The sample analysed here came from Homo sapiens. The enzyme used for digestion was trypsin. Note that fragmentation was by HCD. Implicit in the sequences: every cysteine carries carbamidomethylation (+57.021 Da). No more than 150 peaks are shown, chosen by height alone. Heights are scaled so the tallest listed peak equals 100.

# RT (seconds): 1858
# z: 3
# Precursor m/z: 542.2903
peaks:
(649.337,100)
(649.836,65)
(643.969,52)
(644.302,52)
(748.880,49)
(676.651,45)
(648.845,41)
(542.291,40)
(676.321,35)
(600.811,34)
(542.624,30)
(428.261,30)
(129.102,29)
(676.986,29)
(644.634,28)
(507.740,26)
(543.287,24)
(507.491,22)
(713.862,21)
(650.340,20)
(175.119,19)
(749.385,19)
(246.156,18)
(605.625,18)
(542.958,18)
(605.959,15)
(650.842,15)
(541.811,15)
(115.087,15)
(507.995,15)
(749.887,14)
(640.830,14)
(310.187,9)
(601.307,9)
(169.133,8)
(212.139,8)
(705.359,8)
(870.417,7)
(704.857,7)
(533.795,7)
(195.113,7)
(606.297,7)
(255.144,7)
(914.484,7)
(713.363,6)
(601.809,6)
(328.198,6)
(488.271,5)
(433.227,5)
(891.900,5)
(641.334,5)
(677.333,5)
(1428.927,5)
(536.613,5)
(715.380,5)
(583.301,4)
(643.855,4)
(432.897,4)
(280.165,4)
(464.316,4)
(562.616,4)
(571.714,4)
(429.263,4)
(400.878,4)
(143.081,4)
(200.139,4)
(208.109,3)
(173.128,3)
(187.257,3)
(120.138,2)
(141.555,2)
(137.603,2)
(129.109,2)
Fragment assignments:
  175.119 y1 +R
  428.261 y4 +GVP
  600.811 y11 2+
  649.337 y12 2+ +P
  433.227 y12 3+
  713.363 y13 2+ +Q
  748.880 y14 2+ +A
  200.139 b2 +KA
  328.198 b3 +Q
  255.144 y2-NH3
  640.830 y12-NH3 2+
  704.857 y13-NH3 2+
  310.187 b3-H2O
  705.359 b7-NH3
  536.613 parent-NH3 3+
  542.291 parent 3+
  195.113 int. PP
  601.307 int. PQ[Deamidated]AFR
  429.263 y4 isotope
  542.624 parent 3+ isotope
  542.958 parent 3+ 2nd isotope
  641.334 y12-NH3 2+ isotope
  649.836 y12 2+ isotope
  650.340 y12 2+ 2nd isotope
  650.842 y12 2+ 3rd isotope
  749.385 y14 2+ isotope
  749.887 y14 2+ 2nd isotope
ID: KAQPPQ[Deamidated]AFRGDGVPR (confidence 90%)
Monoisotopic mass: 1623.8481 Da
Error: +0.6 ppm
Share of listed intensity explained: 47%
Bonds covered: 6 of 14
Taxon: Homo sapiens
Measured neutral mass: 1623.849 Da
Stretches of unproven order: P5-D11, G12-P14